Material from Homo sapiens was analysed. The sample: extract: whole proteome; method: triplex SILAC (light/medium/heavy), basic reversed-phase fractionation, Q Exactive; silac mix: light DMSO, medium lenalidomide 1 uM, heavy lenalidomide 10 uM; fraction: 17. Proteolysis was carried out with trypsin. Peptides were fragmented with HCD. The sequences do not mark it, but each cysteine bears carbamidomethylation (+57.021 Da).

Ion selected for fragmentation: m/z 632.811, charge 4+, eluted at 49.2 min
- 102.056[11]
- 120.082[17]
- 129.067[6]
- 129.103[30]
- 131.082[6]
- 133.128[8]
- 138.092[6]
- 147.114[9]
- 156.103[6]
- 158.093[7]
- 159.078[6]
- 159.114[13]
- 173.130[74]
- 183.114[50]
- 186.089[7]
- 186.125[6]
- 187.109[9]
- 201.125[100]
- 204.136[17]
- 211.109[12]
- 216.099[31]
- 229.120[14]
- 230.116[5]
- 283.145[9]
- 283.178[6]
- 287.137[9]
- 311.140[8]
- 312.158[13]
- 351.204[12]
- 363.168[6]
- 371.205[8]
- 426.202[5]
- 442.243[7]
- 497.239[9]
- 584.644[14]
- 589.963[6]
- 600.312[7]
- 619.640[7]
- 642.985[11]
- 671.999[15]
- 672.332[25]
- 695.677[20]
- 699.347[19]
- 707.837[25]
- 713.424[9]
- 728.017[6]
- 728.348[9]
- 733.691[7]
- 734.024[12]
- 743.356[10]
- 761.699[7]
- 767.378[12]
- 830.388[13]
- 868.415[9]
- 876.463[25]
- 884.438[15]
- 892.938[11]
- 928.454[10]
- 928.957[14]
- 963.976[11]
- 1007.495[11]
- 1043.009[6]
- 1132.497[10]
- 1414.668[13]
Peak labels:
102.06 → a1
120.08 → imm F
129.07 → int(AG)
129.10 → y1-18
131.08 → int(AS-28)
147.11 → y1
158.09 → int(NA-28)
159.08 → int(AS)
186.09 → int(NA)
186.13 → y2-18
187.11 → y2-17
201.13 → a2
204.14 → y2
211.11 → b2-18
216.10 → int(TN)
229.12 → b2
230.12 → int(ASA)
283.18 → int(PGK)
287.14 → int(TNA)
312.16 → b3-18
351.20 → y3
371.21 → int(AGNK)
426.20 → b4-18
497.24 → b5-18
642.99 → y19^3+
672.00 → y20^3+
672.33 → y20^3+ 13C
695.68 → y21^3+
699.35 → y6
707.84 → y13^2+
733.69 → y22^3+
734.02 → y22^3+ 13C
743.36 → y14^2+
767.38 → y23^3+
830.39 → y7
892.94 → y17^2+
928.45 → y18^2+
928.96 → y18^2+ 13C
963.98 → y19^2+
1007.50 → y20^2+
1043.01 → y21^2+
1132.50 → y10
1414.67 → y13
Leading candidate: EVTNASAAGNKAPGKGNMMSNFFGK (very strong)
PTMs: none
Formula: C107H170N32O35S2
Intensity explained: 67%
From protein: DNA polymerase delta subunit 3 (POLD3, Q15054)
Measured neutral mass: 2527.215 Da
Stretches of unproven order: E1-V2, G9-K11, P13-K15, G16-M18, S20-F22